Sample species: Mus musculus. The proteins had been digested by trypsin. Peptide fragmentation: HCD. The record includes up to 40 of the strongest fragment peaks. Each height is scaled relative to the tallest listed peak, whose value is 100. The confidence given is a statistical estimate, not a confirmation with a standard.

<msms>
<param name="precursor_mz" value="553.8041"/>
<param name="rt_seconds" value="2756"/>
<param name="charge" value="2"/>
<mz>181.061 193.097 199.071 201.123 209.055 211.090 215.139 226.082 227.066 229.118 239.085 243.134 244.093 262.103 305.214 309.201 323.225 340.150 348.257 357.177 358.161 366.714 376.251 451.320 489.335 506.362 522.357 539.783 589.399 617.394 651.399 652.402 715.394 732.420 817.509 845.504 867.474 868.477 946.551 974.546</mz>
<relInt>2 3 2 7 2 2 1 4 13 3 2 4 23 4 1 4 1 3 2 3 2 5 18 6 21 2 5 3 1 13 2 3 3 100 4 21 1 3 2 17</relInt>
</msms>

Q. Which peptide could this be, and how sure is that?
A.
- [+304.2071]-ALQDLEN (high)

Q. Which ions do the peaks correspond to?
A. b4 = 732.420, y2-H2O = 244.093, b2 = 489.335, b5 = 845.504, b1 = 376.251, b6 = 974.546, b3 = 617.394, DL-CO internal = 201.123, y2 = 262.103, a5 = 817.509, LE internal = 243.134, y3-H2O = 357.177, DL internal = 229.118, b4-NH3 = 715.394, a6 = 946.551, a1 = 348.257, y3-NH3 = 358.161, whole tag = 305.214, LE-CO internal = 215.139, a3 = 589.399

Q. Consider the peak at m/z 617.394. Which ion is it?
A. It is b3 at m/z 617.394: the first 3 residues (ALQ), charge 1+.